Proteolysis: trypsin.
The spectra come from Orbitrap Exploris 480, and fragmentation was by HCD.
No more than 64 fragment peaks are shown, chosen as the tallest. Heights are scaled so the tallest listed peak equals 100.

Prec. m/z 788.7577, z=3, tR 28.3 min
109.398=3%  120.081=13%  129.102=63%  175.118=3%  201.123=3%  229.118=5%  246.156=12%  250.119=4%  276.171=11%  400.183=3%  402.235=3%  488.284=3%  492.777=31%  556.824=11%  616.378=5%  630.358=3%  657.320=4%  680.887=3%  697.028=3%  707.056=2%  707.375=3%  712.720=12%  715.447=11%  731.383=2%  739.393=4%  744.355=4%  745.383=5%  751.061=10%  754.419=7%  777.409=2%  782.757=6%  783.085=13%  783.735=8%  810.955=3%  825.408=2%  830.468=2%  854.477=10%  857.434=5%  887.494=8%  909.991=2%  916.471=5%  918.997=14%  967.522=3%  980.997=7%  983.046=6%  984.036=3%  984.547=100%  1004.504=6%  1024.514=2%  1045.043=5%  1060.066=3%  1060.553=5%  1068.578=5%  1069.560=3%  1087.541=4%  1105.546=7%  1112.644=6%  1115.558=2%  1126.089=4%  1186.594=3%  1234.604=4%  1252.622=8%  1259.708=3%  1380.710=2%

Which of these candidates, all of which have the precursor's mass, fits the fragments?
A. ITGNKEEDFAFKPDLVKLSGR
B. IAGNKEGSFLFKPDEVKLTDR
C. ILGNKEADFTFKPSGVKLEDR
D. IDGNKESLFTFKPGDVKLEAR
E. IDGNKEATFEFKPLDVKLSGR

Selected: D, IDGNKESLFTFKPGDVKLEAR.

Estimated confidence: 0.99
Ion assignments: {"immonium F": 120.081, "y(1)": 175.118, "a(2)": 201.123, "b(2)": 229.118, "y(2)": 246.156, "internal FK": 276.171, "b(4)": 400.183, "y(4)": 488.284, "y(9)++": 492.777, "y(10)++": 556.824, "y(5)": 616.378, "y(11)++": 630.358, "b(6)": 657.320, "y(12)++": 680.887, "y(19)+++": 712.720, "y(6)": 715.447, "b(13)++": 739.393, "b(7)": 744.355, "y(20)+++": 751.061, "y(13)++": 754.419, "precursor-H2O+++": 782.757, "precursor-NH3+++": 783.085, "y(14)++": 810.955, "b(15)++": 825.408, "y(7)": 830.468, "y(15)++": 854.477, "b(8)": 857.434, "y(8)": 887.494, "y(16)-H2O++": 909.991, "y(16)++": 918.997, "y(9)-NH3": 967.522, "y(17)++": 983.046, "y(9)": 984.547, "b(9)": 1004.504, "b(19)++": 1060.066, "y(19)++": 1068.578, "b(10)-H2O": 1087.541, "b(10)": 1105.546, "y(10)": 1112.644, "y(20)++": 1126.089, "b(11)-H2O": 1234.604, "b(11)": 1252.622, "y(11)": 1259.708, "b(12)": 1380.710}